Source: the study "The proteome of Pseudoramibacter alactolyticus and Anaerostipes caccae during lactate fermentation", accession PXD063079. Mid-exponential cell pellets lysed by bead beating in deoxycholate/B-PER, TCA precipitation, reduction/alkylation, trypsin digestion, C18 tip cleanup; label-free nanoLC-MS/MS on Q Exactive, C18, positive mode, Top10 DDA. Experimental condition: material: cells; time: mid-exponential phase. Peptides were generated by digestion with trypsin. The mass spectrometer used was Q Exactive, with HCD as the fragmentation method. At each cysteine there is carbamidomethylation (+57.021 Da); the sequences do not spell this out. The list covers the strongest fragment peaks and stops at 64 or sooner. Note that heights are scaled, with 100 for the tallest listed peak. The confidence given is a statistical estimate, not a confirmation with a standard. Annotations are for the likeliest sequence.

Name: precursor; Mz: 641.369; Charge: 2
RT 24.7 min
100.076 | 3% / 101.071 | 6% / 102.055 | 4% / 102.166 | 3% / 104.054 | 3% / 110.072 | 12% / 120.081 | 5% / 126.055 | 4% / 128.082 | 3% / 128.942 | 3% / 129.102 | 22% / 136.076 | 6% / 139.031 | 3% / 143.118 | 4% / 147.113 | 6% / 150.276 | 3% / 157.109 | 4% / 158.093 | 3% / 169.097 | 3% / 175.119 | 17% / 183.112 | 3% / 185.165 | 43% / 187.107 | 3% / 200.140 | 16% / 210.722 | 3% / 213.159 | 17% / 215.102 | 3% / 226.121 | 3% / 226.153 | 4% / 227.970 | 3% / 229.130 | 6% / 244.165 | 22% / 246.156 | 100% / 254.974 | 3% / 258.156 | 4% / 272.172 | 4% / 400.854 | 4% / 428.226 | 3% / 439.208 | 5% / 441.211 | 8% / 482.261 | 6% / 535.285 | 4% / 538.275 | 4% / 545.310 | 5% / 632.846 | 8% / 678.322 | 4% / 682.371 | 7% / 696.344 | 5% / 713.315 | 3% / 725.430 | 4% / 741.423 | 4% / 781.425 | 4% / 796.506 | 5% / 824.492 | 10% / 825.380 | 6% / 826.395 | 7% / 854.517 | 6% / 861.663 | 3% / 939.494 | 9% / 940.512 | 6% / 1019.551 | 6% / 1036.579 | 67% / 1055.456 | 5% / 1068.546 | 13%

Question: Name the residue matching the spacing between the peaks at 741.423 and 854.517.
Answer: Here the gap is 113.094, a match for leucine or isoleucine (L/I) with its residue mass of 113.084.

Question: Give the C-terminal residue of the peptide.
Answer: Arginine (R).

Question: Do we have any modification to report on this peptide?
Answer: No, nothing to report.

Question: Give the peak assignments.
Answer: 175.119 [y1 +R] | 246.156 [y2 +A] | 741.423 [y7] | 854.517 [y8 +L] | 428.226 [b4] | 725.430 [b7 +LIA] | 824.492 [b8 +V] | 1036.579 [b10 +PD] | 157.109 [y1-H2O] | 158.093 [y1-NH3] | 229.130 [y2-NH3] | 441.211 [y4-NH3] | 1019.551 [b10-NH3] | 545.310 [b11-H2O++] | 796.506 [a8] | 632.846 [prec-NH3++] | 102.055 [imm. E]

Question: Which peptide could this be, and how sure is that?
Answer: RAAELIAVPDAR (prob. 99%)

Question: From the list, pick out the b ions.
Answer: b4, b7, b8 and b10.

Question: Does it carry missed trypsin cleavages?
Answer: 1 altogether: after R1.

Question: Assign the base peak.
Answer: At m/z 246.156 the ion is y2, which denotes the last 2 residues (AR), charge 1+.